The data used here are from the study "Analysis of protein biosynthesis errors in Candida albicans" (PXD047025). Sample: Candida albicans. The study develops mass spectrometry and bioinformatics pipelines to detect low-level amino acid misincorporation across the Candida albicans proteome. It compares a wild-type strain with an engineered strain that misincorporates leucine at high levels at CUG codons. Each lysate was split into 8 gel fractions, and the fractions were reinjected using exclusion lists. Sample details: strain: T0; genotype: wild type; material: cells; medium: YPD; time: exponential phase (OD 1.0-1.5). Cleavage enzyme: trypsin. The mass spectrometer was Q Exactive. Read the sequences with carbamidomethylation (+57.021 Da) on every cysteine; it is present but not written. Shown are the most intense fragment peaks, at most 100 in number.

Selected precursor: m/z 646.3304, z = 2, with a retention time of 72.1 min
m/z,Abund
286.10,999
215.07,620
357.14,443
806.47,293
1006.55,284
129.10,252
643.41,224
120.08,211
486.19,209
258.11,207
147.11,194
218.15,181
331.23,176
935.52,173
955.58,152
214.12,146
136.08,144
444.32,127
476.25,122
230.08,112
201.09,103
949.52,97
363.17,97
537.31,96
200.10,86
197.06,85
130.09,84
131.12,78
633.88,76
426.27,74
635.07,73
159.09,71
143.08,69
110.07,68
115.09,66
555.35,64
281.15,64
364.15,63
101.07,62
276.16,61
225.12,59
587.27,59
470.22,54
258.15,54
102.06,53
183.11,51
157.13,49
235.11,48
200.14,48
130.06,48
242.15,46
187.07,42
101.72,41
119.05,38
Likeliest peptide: [Formyl]-DAAAEYAQLLAK 90%
Mods: formylation on the N-terminus | Formula: C57H90N14O20 | Calculated mass: 1290.6456 Da | Protein match: Small ribosomal subunit protein eS6 (RPS6A, A0A1D8PL99) | Observed mass: 1290.646 Da | Order not shown by the fragments: D1-A2, A7-Q8
What each peak is:
101.07 imm(Q)
102.06 imm(E)
115.09 int. AA-CO
129.10 y1-H2O
130.09 y1-NH3
136.08 imm(Y)
143.08 int. AA
147.11 y1
187.07 a2
197.06 b2-H2O
200.10 int. AQ
200.14 y2-H2O
201.09 int. AE
214.12 int. AAA
215.07 b2
218.15 y2
235.11 int. YA
242.15 int. QL
258.11 a3
286.10 b3
331.23 y3
357.14 b4
363.17 int. YAQ
426.27 int. AQLL
444.32 y4
476.25 int. YAQL
486.19 b5
555.35 y5-NH3
643.41 y6
806.47 y7
935.52 y8
1006.55 y9